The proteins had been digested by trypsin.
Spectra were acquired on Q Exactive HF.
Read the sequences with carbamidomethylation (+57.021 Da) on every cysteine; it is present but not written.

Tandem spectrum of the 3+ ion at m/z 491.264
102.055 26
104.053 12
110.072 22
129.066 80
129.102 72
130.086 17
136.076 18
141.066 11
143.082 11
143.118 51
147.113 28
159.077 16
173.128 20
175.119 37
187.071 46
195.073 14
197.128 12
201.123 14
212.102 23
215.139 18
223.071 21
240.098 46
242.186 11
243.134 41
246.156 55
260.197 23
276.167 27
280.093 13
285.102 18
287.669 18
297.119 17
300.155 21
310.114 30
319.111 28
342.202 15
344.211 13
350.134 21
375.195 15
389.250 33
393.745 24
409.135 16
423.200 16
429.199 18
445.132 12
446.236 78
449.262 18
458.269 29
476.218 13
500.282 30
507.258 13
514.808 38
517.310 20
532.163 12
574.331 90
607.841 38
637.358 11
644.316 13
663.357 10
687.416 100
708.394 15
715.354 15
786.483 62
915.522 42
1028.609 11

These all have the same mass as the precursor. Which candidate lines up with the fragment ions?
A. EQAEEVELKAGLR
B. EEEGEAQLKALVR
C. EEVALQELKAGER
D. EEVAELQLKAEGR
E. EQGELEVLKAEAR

Choose E, EQGELEVLKAEAR. For the b and y ions, the match counts are 4 for A, 1 for B, 2 for C, 2 for D and 15 for E.

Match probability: 0.99
Fragment matches: 102.055 (a1); 159.077 (GE-CO internal); 175.119 (y1); 187.071 (GE internal); 215.139 (EL-CO internal); 240.098 (b2-H2O); 242.186 (LK internal); 243.134 (EL internal); 246.156 (y2); 287.669 (y5 2+); 297.119 (b3-H2O); 300.155 (GEL internal); 342.202 (LEV internal); 344.211 (y6 2+); 375.195 (y3); 393.745 (y7 2+); 429.199 (GELE internal); 446.236 (y4); 449.262 (y8-H2O 2+); 458.269 (y8 2+); 514.808 (y9 2+); 574.331 (y5); 607.841 (y11 2+); 663.357 (y12-NH3 2+); 687.416 (y6); 786.483 (y7); 915.522 (y8); 1028.609 (y9)